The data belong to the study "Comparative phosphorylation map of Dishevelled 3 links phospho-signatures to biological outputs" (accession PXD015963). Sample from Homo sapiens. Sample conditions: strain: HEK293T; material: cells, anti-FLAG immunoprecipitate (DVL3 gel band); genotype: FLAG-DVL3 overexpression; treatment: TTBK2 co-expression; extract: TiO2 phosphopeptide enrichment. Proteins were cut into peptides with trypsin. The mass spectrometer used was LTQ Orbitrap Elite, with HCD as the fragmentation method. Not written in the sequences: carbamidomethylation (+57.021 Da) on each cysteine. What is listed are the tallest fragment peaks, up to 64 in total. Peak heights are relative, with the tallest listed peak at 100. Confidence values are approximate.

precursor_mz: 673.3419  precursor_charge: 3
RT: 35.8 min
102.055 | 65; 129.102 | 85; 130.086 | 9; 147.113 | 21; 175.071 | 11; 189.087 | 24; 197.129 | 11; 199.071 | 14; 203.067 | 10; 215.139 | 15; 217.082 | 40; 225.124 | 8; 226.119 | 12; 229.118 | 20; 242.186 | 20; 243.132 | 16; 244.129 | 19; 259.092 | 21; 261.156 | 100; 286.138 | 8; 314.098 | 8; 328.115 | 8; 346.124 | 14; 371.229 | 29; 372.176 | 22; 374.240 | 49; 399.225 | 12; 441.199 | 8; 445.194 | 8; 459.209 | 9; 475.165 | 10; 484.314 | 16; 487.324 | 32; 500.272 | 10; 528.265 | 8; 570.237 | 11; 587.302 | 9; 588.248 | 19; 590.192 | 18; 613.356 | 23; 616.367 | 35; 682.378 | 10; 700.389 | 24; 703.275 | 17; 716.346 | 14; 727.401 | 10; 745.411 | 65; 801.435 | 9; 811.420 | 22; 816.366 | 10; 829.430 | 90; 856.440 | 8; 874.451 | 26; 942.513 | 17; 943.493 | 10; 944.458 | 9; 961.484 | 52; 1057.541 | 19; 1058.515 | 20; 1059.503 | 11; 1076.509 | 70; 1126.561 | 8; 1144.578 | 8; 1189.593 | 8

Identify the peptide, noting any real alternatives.
LKEIESEIDSEEELINK
Confidence: very strong, 99%
Close rivals: nothing close

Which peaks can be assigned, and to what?
147.113 is y1; 261.156 is y2; 374.240 is y3; 487.324 is y4; 616.367 is y5; 745.411 is y6; 874.451 is y7; 961.484 is y8; 1076.509 is y9; 1189.593 is y10; 242.186 is b2; 371.229 is b3; 484.314 is b4; 613.356 is b5; 700.389 is b6; 829.430 is b7; 942.513 is b8; 1057.541 is b9; 1144.578 is b10; 129.102 is y1-H2O; 130.086 is y1-NH3; 244.129 is y2-NH3; 727.401 is y6-H2O; 856.440 is y7-H2O; 944.458 is y8-NH3; 682.378 is b6-H2O; 811.420 is b7-H2O; 1126.561 is b10-H2O; 801.435 is a7; 175.071 is int. DS-CO; 189.087 is int. ES-CO; 199.071 is int. ES-H2O; 203.067 is int. DS; 215.139 is int. EI-CO; 217.082 is int. ES; 225.124 is int. EI-H2O; 229.118 is int. ID; 243.132 is int. EI; 259.092 is int. EE; 328.115 is int. ESE-H2O; 346.124 is int. ESE; 372.176 is int. EIE; 445.194 is int. SEID; 459.209 is int. EIES; 475.165 is int. SEEE; 500.272 is int. KEIE; 102.055 is immonium E

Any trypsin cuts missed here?
No cut occurred after K2, so the count is 1.

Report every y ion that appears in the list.
y1, y2, y3, y4, y5, y6, y7, y8, y9 and y10.

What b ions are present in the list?
b2, b3, b4, b5, b6, b7, b8, b9 and b10.